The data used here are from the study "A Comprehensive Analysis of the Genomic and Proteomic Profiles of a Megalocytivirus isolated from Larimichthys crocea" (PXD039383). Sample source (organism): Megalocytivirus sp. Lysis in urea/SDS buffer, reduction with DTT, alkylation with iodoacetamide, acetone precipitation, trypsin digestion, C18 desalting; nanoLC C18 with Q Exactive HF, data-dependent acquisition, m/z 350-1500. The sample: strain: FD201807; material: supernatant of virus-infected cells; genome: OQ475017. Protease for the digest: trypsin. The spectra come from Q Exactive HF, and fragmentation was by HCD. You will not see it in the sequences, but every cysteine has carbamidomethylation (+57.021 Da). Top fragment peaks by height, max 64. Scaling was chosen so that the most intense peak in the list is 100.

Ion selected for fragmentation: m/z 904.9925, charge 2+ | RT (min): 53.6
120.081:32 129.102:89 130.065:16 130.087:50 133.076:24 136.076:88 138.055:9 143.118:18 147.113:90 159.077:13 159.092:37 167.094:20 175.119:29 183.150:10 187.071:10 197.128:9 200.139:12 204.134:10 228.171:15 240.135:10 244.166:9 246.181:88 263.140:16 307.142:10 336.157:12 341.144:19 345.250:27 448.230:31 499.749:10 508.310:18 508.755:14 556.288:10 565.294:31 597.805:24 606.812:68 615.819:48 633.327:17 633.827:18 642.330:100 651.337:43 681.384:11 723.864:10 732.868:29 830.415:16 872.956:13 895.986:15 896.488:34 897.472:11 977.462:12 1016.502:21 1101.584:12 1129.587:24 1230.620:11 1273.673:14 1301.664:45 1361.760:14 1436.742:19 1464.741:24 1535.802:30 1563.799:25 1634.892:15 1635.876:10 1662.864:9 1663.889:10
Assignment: QYRPPSTWLTAYVVK
Chance of being right: 99%
Modified residues: none | Chemical formula: C86H129N21O22 | Share of listed intensity explained: 77% | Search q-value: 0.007 | From protein: Complement C3 (C3, Q2UVX4) | Protein's organism: Bos taurus | Measured neutral mass: 1807.970 Da | Order taken from the database: Q1-R3, S6-T7
Matched peaks: y1-H2O at 129.102; y1-NH3 at 130.087; imm Y at 136.076; y1 at 147.113; imm W at 159.092; y2-H2O at 228.171; y2 at 246.181; YV internal at 263.140; TAY internal at 336.157; y3 at 345.250; b3 at 448.230; b8-H2O 2+ at 499.749; y4 at 508.310; b8 2+ at 508.755; b9-H2O 2+ at 556.288; b9 2+ at 565.294; b10-H2O 2+ at 606.812; b10 2+ at 615.819; b5 at 642.330; b11 2+ at 651.337; y12 2+ at 681.384; b12-H2O 2+ at 723.864; b12 2+ at 732.868; b7 at 830.415; precursor-H2O 2+ at 895.986; precursor-NH3 2+ at 896.488; b8 at 1016.502; a9 at 1101.584; b9 at 1129.587; b10 at 1230.620; a11 at 1273.673; b11 at 1301.664; y12 at 1361.760; a12 at 1436.742; b12 at 1464.741; a13 at 1535.802; b13 at 1563.799; b14 at 1662.864; y14-NH3 at 1663.889